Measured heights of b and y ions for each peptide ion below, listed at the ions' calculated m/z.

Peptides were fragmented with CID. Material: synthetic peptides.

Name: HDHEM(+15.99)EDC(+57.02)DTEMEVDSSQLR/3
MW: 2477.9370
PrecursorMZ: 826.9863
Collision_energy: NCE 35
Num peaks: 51
252.150 1 y4(2+)
253.093 4 b2
260.101 1 b4(2+)
288.203 9 y2
353.180 5 y6(2+)
390.152 3 b3
398.140 7 b6(2+)
416.262 6 y3
467.235 3 y8(2+)
503.294 20 y4
519.195 5 b4
532.756 6 y9(2+)
535.669 6 b8(2+)
590.326 31 y5
593.182 26 b9(2+)
597.277 5 y10(2+)
643.706 25 b10(2+)
647.801 9 y11(2+)
666.230 11 b5
705.314 89 y12(2+)
705.353 89 y6
708.227 100 b11(2+)
773.748 96 b12(2+)
785.330 12 y13(2+)
795.273 33 b6
804.421 87 y7
838.269 80 b13(2+)
842.843 5 y14(2+)
887.803 98 b14(2+)
907.364 4 y15(2+)
910.300 13 b7
933.464 53 y8
945.317 39 b15(2+)
980.882 4 y16(2+)
988.833 28 b16(2+)
1032.349 9 b17(2+)
1045.403 2 y17(2+)
1064.504 37 y9
1070.330 7 b8
1096.378 27 b18(2+)
1113.933 7 y18(2+)
1152.920 32 b19(2+)
1171.446 1 y19(2+)
1185.357 10 b9
1193.547 13 y10
1286.405 3 b10
1294.594 7 y11
1409.621 5 y12
1415.447 16 b11
1546.488 1 b12
1569.652 1 y13

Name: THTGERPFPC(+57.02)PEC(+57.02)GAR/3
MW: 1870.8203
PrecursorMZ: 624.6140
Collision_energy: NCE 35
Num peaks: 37
175.119 1 y1
199.095 1 b4(2+)
232.108 1 y4(2+)
239.114 17 b2
246.156 1 y2
303.178 1 y3
340.162 3 b3
345.155 1 y6(2+)
390.193 1 b7(2+)
397.183 1 b4
425.171 1 y7(2+)
463.208 2 y4
463.728 1 b8(2+)
473.697 5 y8(2+)
512.254 1 b9(2+)
526.226 1 b5
547.231 1 y9(2+)
592.251 8 y5
592.269 8 b10(2+)
595.758 1 y10(2+)
682.327 1 b6
689.304 6 y6
705.317 1 b12(2+)
738.330 1 y12(2+)
766.840 53 y13(2+)
785.332 1 b13(2+)
813.843 1 b14(2+)
817.364 100 y14(2+)
849.334 2 y7
849.362 2 b15(2+)
885.894 1 y15(2+)
926.448 2 b8
946.387 2 y8
1023.501 1 b9
1093.455 1 y9
1183.531 1 b10
1190.508 1 y10

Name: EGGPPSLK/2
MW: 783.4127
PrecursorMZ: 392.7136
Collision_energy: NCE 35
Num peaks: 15
147.113 56 y1
187.071 1 b2
244.093 1 b3
260.197 42 y2
271.171 56 y5(2+)
299.682 63 y6(2+)
328.192 1 y7(2+)
341.146 1 b4
347.229 100 y3
444.282 72 y4
525.230 1 b6
541.334 6 y5
598.356 8 y6
638.314 1 b7
655.377 1 y7

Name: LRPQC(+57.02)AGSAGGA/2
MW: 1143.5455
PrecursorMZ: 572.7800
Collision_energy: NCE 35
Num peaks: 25
204.098 5 y3
270.192 38 b2
275.135 4 y4
362.167 3 y5
367.245 1 b3
392.200 1 b7(2+)
419.188 8 y6
435.716 3 b8(2+)
471.235 22 b9(2+)
490.226 12 y7
495.304 9 b4
499.745 50 b10(2+)
516.238 2 y11(2+)
528.256 63 b11(2+)
650.256 8 y8
655.334 8 b5
726.372 16 b6
778.315 1 y9
783.393 8 b7
870.425 15 b8
875.368 100 y10
941.462 30 b9
998.484 5 b10
1031.469 1 y11
1055.505 1 b11

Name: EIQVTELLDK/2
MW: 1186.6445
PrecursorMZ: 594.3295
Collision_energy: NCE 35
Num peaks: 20
243.134 17 b2
262.140 8 y2
359.703 2 y6(2+)
371.193 1 b3
375.224 9 y3
409.237 2 y7(2+)
470.261 7 b4
473.266 27 y8(2+)
488.308 16 y4
529.808 2 y9(2+)
571.309 4 b5
617.350 23 y5
700.351 22 b6
718.398 100 y6
813.435 1 b7
817.467 30 y7
926.519 1 b8
945.525 78 y8
1041.546 8 b9
1058.609 1 y9

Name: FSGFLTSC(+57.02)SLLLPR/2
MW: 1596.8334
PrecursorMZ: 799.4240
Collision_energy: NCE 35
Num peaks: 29
235.108 1 b2
272.172 63 y2
292.129 7 b3
385.256 71 y3
439.198 11 b4
473.263 1 y8(2+)
498.340 34 y4
523.787 4 y9(2+)
552.282 19 b5
580.329 6 y10(2+)
611.424 17 y5
653.329 16 b6
682.374 11 y12(2+)
698.456 32 y6
725.890 5 y13(2+)
740.361 11 b7
858.487 63 y7
900.392 8 b8
945.519 78 y8
987.424 8 b9
1046.566 100 y9
1100.508 16 b10
1159.650 45 y10
1213.592 56 b11
1306.719 2 y11
1326.676 70 b12
1363.740 4 y12
1423.729 2 b13
1450.772 4 y13

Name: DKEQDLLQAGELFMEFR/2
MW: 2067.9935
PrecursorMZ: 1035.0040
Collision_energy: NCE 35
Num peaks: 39
322.187 10 y2
373.172 2 b3
451.230 8 y3
501.230 7 b4
521.264 1 b9(2+)
550.266 3 y9(2+)
582.270 16 y4
614.295 4 y10(2+)
614.296 4 b11(2+)
616.257 20 b5
727.379 6 y12(2+)
729.339 42 y5
729.341 42 b6
744.372 1 b13(2+)
784.893 3 y13(2+)
842.423 70 y6
842.425 70 b7
848.922 8 y14(2+)
874.414 4 b15(2+)
947.948 4 b16(2+)
970.484 43 b8
971.466 34 y7
977.491 54 y16(2+)
1028.487 51 y8
1041.521 1 b9
1098.543 5 b10
1099.524 92 y9
1227.583 100 y10
1227.585 100 b11
1340.667 75 y11
1340.669 75 b12
1453.751 50 y12
1487.738 12 b13
1568.778 19 y13
1618.778 8 b14
1696.836 12 y14
1747.821 14 b15
1825.879 18 y15
1894.889 6 b16

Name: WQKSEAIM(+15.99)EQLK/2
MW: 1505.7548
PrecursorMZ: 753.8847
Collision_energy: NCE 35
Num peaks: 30
260.197 3 y2
315.145 26 b2
388.255 14 y3
389.212 12 y6(2+)
422.222 1 b7(2+)
424.731 1 y7(2+)
443.240 6 b3
489.252 1 y8(2+)
517.298 9 y4
530.272 9 b4
532.768 2 y9(2+)
560.261 1 b9(2+)
596.816 82 y10(2+)
624.290 7 b10(2+)
659.315 11 b5
660.845 11 y11(2+)
664.333 23 y5
680.832 3 b11(2+)
730.352 7 b6
777.417 16 y6
843.436 13 b7
848.455 31 y7
977.497 24 y8
990.471 5 b8
1064.529 100 y9
1119.514 5 b9
1192.624 63 y10
1247.573 5 b10
1320.683 1 y11
1360.657 10 b11

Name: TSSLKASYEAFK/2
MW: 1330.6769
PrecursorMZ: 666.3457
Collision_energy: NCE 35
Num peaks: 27
189.087 1 b2
276.119 9 b3
294.181 1 y2
338.187 6 b7(2+)
365.218 1 y3
389.203 22 b4
408.200 1 y7(2+)
484.240 2 b9(2+)
494.261 1 y4
517.298 2 b5
519.759 2 b10(2+)
572.306 3 y10(2+)
588.335 6 b6
593.293 4 b11(2+)
615.822 16 y11(2+)
657.324 100 y5
675.367 1 b7
744.356 1 y6
815.393 2 y7
838.430 1 b8
943.488 32 y8
967.473 1 b9
1038.510 2 b10
1056.572 17 y9
1143.604 1 y10
1185.579 7 b11
1230.636 1 y11

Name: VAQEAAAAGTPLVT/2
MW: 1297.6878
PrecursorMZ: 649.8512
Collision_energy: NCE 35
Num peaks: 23
219.134 4 y2
299.171 2 b3
332.218 1 y3
428.214 3 b4
429.271 42 y4
499.251 9 b5
530.318 20 y5
570.288 34 b6
587.340 56 y6
641.325 75 b7
658.377 40 y7
712.362 100 b8
729.414 33 y8
769.384 25 b9
800.451 10 y9
870.432 47 b10
871.488 20 y10
967.484 1 b11
1000.531 2 y11
1080.568 27 b12
1128.589 1 y12
1179.637 4 b13
1199.627 1 y13

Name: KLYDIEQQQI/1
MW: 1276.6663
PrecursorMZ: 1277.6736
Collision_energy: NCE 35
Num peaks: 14
388.219 6 y3
405.250 11 b3
516.278 31 y4
520.277 30 b4
633.361 58 b5
645.320 20 y5
758.404 18 y6
762.403 94 b6
873.431 72 y7
890.462 96 b7
1018.520 100 b8
1036.495 61 y8
1146.579 62 b9
1149.579 4 y9

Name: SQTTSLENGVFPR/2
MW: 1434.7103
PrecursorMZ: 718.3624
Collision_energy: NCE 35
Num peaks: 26
216.098 6 b2
272.172 33 y2
317.146 4 b3
345.190 1 y6(2+)
418.193 3 b4
419.240 100 y3
466.253 1 y8(2+)
505.225 2 b5
518.309 5 y4
560.293 1 y10(2+)
575.330 17 y5
610.817 12 y11(2+)
618.309 7 b6
674.846 1 y12(2+)
689.373 26 y6
747.352 6 b7
818.416 43 y7
861.395 5 b8
918.416 3 b9
931.500 21 y8
1017.485 43 b10
1018.532 42 y9
1119.579 20 y10
1164.553 33 b11
1220.627 26 y11
1261.606 1 b12

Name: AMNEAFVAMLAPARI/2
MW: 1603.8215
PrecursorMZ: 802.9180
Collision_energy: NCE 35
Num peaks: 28
288.203 1 y2
317.128 1 b3
359.240 1 y3
386.231 1 y7(2+)
456.293 79 y4
471.284 1 y9(2+)
517.208 1 b5
527.330 45 y5
544.818 1 y10(2+)
580.336 1 y11(2+)
640.414 11 y6
664.276 6 b6
737.371 100 b14(2+)
763.344 9 b7
767.399 4 y14(2+)
771.455 19 y7
834.381 9 b8
842.492 16 y8
941.560 7 y9
965.422 10 b9
1078.506 33 b10
1088.629 6 y10
1149.543 68 b11
1159.666 1 y11
1246.596 1 b12
1288.708 1 y12
1402.751 1 y13
1473.734 1 b14

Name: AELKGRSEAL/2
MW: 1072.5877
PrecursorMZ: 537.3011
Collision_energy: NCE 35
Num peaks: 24
201.087 11 b2
203.139 2 y2
250.147 1 b5(2+)
288.161 1 y5(2+)
314.171 4 b3
328.198 1 b6(2+)
332.182 1 y3
371.714 8 b7(2+)
380.719 12 y7(2+)
436.235 11 b8(2+)
437.261 100 y8(2+)
442.266 1 b4
471.754 14 b9(2+)
499.287 1 b5
501.783 3 y9(2+)
575.315 2 y5
632.336 50 y6
655.389 2 b6
742.421 6 b7
760.431 20 y7
871.463 3 b8
873.515 9 y8
942.500 1 b9
1002.558 1 y9